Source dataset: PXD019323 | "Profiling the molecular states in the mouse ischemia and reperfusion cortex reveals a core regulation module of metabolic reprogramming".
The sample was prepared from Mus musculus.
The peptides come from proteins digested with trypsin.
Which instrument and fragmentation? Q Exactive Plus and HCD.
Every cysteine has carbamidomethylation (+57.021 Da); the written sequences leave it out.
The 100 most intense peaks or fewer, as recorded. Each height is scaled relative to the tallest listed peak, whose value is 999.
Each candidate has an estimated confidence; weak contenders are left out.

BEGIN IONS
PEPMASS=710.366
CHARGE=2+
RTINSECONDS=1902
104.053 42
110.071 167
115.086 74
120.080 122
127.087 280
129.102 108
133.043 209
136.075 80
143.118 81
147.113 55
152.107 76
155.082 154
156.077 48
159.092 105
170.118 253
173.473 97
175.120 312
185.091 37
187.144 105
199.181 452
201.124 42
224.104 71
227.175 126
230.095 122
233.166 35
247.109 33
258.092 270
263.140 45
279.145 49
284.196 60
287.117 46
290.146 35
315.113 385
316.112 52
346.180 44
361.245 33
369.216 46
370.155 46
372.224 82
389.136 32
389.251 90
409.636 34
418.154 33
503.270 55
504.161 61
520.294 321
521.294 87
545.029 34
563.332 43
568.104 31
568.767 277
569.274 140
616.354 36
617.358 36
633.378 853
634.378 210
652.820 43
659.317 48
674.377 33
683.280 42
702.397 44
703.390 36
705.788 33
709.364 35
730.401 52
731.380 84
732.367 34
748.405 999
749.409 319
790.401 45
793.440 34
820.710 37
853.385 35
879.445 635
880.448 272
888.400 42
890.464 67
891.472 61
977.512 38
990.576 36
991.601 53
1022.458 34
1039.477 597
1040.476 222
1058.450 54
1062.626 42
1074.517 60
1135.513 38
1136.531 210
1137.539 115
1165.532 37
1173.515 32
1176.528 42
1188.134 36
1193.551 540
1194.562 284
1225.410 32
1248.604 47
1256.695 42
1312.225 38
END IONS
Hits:
1. LLGPCMDIMK[hydroxyisobutyryl]R (high, 90%)
Mods: hydroxyisobutyrylation on K10
Backbone bonds with an ion: 9 of 10
Taxon: Mus musculus
Precursor neutral mass: 1418.717 Da
Order taken from the database: none
Labelled peaks: 748.41 y5, 633.38 y4, 879.45 y6, 1039.48 y7, 1193.55 y9, 199.18 a2, 315.11 int(GPC), 520.29 y3, 749.41 y5 isotope, 175.12 y1, 1194.56 y9 isotope, 127.09 int(GP-CO), 568.77 y8++, 880.45 y6 isotope, 258.09 int(PC), 1040.48 y7 isotope, 1136.53 y8, 634.38 y4 isotope, 133.04 Imm-C(cam), 155.08 int(GP), 569.27 y8++ isotope, 227.18 b2, 230.10 int(PC-CO), 1137.54 y8 isotope, 389.25 y2, 521.29 y3 isotope, 731.38 y5-NH3, 372.22 y2-NH3, 504.16 int(PCMD), 284.20 b3, 503.27 y3-NH3, 346.18 int(MK[hydroxyisobutyryl]), 104.05 Imm-M, 1176.53 y9-NH3, 616.35 y4-NH3, 1022.46 y7-NH3, 389.14 int(PCM)